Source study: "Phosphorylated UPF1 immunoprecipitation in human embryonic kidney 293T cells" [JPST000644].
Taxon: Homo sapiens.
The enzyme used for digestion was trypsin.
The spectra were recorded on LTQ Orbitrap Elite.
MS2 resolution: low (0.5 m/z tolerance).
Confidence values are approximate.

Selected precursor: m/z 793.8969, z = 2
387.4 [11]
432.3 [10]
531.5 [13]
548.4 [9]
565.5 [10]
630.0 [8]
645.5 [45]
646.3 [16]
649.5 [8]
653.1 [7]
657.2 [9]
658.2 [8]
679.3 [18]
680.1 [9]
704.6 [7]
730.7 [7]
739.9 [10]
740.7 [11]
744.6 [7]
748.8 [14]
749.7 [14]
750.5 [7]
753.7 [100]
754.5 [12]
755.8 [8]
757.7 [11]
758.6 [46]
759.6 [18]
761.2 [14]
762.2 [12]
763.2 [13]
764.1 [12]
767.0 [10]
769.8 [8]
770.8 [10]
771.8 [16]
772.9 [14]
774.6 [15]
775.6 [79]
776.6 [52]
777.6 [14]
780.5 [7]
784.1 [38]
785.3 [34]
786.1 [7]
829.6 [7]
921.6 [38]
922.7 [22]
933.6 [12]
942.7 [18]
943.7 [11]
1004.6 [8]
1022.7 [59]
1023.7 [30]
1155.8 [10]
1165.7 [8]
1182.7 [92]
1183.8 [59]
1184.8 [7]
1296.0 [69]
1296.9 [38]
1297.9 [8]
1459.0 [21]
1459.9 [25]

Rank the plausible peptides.
KYIC(cam)TYINVQER
Reliability: 99%

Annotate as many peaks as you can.
y9 1182.7 | y10 1296.0 | y8 1022.7 | y9 13C 1183.8 | y6 758.6 | y5 645.5 | y10 13C 1296.9 | y7 921.6 | y8 13C 1023.7 | y7 13C 922.7 | y11 1459.0 | b7 942.7 | y6 13C 759.6 | y5 13C 646.3 | y4 531.5 | b7 13C 943.7 | b3-H2O 387.4 | y6-H2O 740.7 | b9 1155.8 | y3 432.3 | b4 565.5 | b4-NH3 548.4 | b5-NH3 649.5 | y8-H2O 1004.6 | y9-NH3 1165.7 | b6 829.6

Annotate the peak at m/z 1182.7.
The identity of the m/z 1182.7 peak is y9: the last 9 residues (CTYINVQER), charge 1+.

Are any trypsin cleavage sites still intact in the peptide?
1, after K1.